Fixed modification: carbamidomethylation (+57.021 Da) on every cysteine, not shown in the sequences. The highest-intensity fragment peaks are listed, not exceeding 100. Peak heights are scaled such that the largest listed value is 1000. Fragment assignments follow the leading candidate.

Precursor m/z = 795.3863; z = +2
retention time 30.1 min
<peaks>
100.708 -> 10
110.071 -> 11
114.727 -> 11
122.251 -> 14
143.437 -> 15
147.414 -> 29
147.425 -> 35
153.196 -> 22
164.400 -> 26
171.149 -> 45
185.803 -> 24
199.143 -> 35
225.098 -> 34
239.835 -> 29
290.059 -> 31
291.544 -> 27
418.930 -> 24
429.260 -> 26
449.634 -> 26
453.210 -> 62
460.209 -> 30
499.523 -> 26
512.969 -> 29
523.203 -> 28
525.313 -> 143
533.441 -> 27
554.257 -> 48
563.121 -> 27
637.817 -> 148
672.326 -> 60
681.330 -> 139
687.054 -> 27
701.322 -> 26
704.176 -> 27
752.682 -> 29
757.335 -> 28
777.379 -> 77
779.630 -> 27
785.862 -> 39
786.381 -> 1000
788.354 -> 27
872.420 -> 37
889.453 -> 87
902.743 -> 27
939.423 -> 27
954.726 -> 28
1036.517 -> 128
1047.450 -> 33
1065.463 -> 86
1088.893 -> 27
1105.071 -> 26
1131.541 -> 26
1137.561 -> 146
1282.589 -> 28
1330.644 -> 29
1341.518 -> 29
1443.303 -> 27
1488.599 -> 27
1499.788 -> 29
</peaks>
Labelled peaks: 525.31 y5+; 889.45 y8+ +SNY; 1036.52 y9+ +F; 1137.56 y10+ +T; 637.82 y11++ +H; 681.33 y12++ +S; 453.21 b4+; 554.26 b5+ +T; 701.32 b6+ +F; 788.35 b7+ +S; 1065.46 b9+ +NY; 872.42 y8-NH3+; 672.33 y12-H2O++; 1047.45 b9-H2O+; 786.38 parent-H2O++; 225.10 int(SH); 110.07 H immonium
Sequence: EVSHTFSNYPPGVR
Confidence in the match: 99%
Chemical formula: C71H104N20O22
Share of listed intensity explained: 65%
Bonds covered: 7 of 13
Residues the ladder does not order: E1-V2, N8-Y9, P10-R14

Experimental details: Conditions of this sample: run type: standard. How were the ions fragmented? By HCD. These are synthetic peptides, not a digest.